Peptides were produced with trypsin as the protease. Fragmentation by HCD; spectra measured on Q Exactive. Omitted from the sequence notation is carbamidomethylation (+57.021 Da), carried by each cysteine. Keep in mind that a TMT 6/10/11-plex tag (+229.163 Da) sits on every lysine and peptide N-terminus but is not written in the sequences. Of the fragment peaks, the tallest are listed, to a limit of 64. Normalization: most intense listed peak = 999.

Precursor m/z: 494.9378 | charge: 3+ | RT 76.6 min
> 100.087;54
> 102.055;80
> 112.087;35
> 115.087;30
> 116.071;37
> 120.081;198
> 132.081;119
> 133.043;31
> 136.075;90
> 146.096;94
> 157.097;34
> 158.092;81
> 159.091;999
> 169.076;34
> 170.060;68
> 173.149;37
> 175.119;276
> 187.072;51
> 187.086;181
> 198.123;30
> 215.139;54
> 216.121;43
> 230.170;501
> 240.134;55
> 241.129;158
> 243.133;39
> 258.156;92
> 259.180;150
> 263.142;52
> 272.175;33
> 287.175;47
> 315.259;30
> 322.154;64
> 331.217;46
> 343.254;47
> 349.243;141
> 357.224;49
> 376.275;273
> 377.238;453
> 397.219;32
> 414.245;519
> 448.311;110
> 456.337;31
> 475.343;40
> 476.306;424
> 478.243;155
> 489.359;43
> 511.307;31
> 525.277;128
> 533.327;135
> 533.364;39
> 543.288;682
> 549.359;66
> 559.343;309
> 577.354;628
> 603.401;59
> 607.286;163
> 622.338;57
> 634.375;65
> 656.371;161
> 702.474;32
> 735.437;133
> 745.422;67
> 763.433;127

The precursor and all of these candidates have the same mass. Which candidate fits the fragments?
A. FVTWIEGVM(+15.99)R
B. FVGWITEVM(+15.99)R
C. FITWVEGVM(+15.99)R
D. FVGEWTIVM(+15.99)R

A, which is FVTWIEGVM(+15.99)R. Matching b and y ions: 8 for A, 5 for B, 5 for C and 5 for D.

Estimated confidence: firm
Interpreted peaks:
102.055: immonium E
112.087: immonium R-NH3
120.081: immonium F
157.097: internal GV
158.092: y1-NH3
159.091: immonium W
175.119: y1
187.072: internal EG
215.139: internal IE-CO
230.170: intact tag
243.133: internal IE
258.156: y2-CH4SO
322.154: y2
349.243: a1
357.224: y3-CH4SO
377.238: b1
414.245: y4-CH4SO
448.311: a2
476.306: b2
478.243: y4
543.288: y5-CH4SO
549.359: a3
559.343: b3-H2O
577.354: b3
607.286: y5
656.371: y6-CH4SO
735.437: a4
745.422: b4-H2O
763.433: b4